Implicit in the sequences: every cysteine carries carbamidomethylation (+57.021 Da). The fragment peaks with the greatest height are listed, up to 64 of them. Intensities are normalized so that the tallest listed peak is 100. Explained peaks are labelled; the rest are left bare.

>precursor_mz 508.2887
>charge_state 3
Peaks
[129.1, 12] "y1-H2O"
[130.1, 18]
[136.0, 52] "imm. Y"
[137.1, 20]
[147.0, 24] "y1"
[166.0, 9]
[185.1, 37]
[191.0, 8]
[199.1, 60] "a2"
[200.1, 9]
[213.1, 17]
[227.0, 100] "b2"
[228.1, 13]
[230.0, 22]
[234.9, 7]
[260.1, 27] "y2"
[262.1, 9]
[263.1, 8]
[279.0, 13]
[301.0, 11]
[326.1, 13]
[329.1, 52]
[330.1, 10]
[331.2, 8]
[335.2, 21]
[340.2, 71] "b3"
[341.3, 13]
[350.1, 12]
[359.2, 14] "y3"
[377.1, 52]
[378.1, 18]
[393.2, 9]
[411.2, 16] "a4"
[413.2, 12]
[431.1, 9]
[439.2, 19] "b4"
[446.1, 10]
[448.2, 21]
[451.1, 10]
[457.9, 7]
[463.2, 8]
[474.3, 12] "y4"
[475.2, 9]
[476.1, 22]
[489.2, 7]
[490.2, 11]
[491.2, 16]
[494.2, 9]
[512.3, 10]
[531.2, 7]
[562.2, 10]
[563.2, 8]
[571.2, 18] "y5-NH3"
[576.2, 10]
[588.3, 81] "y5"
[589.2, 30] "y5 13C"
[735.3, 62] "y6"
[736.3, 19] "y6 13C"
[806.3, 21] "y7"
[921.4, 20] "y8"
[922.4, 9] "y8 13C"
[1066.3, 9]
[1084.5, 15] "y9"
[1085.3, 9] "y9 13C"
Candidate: ILLVYDAFNDVIK (0.99)
PTMs: none
Mass error: -0.0 ppm
Share of listed intensity explained: 53%
Bond coverage: 11 of 12
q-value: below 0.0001
From protein: Aconitate hydratase B (Tery_0664, Q118H1)
Position in protein: 124-136
Species: Trichodesmium erythraeum
Observed mass: 1521.844 Da
Order not fixed by the main ion series: none

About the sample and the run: The sample was sourced from Trichodesmium erythraeum IMS101. Recorded for this sample: strain: IMS101. Digestion was done with trypsin. Instrument | Orbitrap Fusion. Fragment m/z values are accurate only to about 0.5.